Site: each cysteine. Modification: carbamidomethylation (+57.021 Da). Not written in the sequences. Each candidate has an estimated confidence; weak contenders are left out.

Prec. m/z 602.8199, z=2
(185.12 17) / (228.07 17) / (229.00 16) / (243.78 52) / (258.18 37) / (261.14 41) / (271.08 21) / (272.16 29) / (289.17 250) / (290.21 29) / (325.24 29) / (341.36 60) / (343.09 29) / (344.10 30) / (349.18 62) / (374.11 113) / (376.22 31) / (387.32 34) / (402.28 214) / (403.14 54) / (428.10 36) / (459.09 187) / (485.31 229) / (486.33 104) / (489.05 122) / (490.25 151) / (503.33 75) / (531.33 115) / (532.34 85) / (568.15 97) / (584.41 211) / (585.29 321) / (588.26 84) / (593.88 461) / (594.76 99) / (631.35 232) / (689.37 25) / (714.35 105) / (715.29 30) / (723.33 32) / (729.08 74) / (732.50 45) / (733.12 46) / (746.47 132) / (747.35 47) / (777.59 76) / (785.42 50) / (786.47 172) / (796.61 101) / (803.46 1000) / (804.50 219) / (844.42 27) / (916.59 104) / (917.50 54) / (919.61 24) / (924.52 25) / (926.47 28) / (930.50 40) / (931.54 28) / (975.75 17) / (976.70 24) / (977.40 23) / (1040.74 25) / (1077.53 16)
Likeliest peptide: [+27.9949]-LFIGDQNNKK
Confidence: highly likely
Calculated monoisotopic mass: 1203.6248 Da
Bonds covered: 6 of 9
Protein: Transcription regulatory protein SNF2 (SNF2, P22082)
Organism: Saccharomyces cerevisiae
Neutral mass: 1203.625 Da
Interpreted peaks:
| m/z | ion |
|---|---|
| 258.18 | y2-NH3 |
| 261.14 | a2 |
| 289.17 | b2 |
| 402.28 | b3 |
| 403.14 | b3 isotope |
| 485.31 | y4-H2O |
| 503.33 | y4 |
| 593.88 | precursor-H2O^2+ |
| 631.35 | y5 |
| 746.47 | y6 |
| 747.35 | y6 isotope |
| 785.42 | y7-H2O |
| 786.47 | y7-NH3 |
| 803.46 | y7 |
| 804.50 | y7 isotope |
| 916.59 | y8 |
| 917.50 | y8 isotope |
| 930.50 | b8 |
| 931.54 | b8 isotope |

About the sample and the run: The sample comes from Saccharomyces cerevisiae. The sample: material: Snf2-GFP affinity purification; extract: GFP nanobody pull-down, in-gel trypsin digest. The enzyme used for digestion was trypsin. The mass spectrometer used for acquisition was Orbitrap Fusion. Fragment m/z values are accurate only to about 0.5.